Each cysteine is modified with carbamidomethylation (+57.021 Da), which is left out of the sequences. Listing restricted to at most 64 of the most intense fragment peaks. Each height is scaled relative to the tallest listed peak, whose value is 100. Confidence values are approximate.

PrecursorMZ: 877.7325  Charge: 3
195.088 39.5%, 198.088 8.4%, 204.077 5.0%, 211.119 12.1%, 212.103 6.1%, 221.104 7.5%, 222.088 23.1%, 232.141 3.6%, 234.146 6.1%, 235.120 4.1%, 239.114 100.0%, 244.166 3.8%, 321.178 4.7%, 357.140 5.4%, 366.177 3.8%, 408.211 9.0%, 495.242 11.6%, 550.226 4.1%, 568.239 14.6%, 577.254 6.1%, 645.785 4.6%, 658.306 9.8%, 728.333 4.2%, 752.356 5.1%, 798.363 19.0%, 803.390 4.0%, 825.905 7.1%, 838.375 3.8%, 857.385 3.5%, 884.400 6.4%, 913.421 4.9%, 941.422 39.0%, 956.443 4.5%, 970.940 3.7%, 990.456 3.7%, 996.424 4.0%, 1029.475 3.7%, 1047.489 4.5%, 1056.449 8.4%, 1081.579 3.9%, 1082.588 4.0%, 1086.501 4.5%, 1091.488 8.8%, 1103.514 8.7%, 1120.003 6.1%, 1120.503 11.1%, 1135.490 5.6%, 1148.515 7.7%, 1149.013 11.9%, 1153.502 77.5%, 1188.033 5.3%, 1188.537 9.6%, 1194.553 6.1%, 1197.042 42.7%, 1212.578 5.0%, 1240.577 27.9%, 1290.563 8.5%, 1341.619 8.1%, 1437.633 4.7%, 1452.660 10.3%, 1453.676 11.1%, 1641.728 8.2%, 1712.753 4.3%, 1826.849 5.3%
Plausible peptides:
1. THPGGPGSDLAGFFHPDGPEYSSSSK (confident, 99%)
PTMs: none
Molecular formula: C116H163N31O40
Calculated mass: 2630.1674 Da
Precursor mass error: +3.2 ppm
Intensity explained: 69%
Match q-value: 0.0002
Annotation:
234.146: y2
321.178: y3
408.211: y4
495.242: y5
658.306: y6
884.400: y8
941.422: y9
1056.449: y10
1153.502: y11
577.254: y11++
1290.563: y12
645.785: y12++
1437.633: y13
1641.728: y15
1712.753: y16
913.421: y17++
970.940: y18++
1091.488: y21++
1120.003: y22++
1148.515: y23++
1197.042: y24++
798.363: y24+++
239.114: b2
1047.489: b12
1194.553: b13
1341.619: b14
1135.490: y11-H2O
1188.033: y24-H2O++
1188.537: y24-NH3++
221.104: b2-H2O
1029.475: b12-H2O
211.119: a2
212.103: internal-PGG
235.120: internal-HP
357.140: internal-PGSD
366.177: internal-PGGPG
1120.503: y22++ isotope
1149.013: y23++ isotope

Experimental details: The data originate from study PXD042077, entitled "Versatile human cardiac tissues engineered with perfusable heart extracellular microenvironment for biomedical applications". The specimen is from Sus scrofa domesticus. Digested with trypsin. Instrument used: Q Exactive HF. Fragmentation used: HCD.